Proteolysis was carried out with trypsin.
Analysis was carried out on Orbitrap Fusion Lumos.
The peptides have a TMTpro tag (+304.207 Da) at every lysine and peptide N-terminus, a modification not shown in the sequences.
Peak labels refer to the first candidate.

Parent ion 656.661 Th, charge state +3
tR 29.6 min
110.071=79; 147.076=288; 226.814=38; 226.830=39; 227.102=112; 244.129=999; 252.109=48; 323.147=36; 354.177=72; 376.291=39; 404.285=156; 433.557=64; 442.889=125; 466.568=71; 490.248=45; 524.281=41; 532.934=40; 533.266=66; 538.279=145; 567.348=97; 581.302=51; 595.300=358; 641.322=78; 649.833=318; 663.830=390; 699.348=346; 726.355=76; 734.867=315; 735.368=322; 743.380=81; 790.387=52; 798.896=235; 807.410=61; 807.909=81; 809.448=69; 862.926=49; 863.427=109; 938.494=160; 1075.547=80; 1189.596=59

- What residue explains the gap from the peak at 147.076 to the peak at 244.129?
  A difference of 97.053 is observed; it matches proline (P), residue mass 97.053.

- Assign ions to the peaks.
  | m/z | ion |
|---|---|
| 147.076 | y1 |
| 244.129 | y2 |
| 404.285 | b1 |
| 567.348 | b2 |
| 809.448 | b5 |
| 938.494 | b6 |
| 1075.547 | b7 |
| 538.279 | b7^2 |
| 1189.596 | b8 |
| 595.300 | b8^2 |
| 663.830 | b9^2 |
| 699.348 | b10^2 |
| 734.867 | b11^2 |
| 798.896 | b12^2 |
| 862.926 | b13^2 |
| 227.102 | y2-NH3 |
| 354.177 | y3-H2O |
| 726.355 | b11-NH3^2 |
| 790.387 | b12-NH3^2 |
| 376.291 | a1 |
| 252.109 | internal HN |
| 323.147 | internal NHA |
| 110.071 | H immonium |
| 735.368 | b11^2 M+1 |

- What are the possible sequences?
  VYAGNEHNHAAQQPQ
Posterior probability: 99%

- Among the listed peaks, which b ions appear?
  b1, b2, b5, b6, b7, b8, b9, b10, b11, b12 and b13.

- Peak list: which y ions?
  y1 and y2.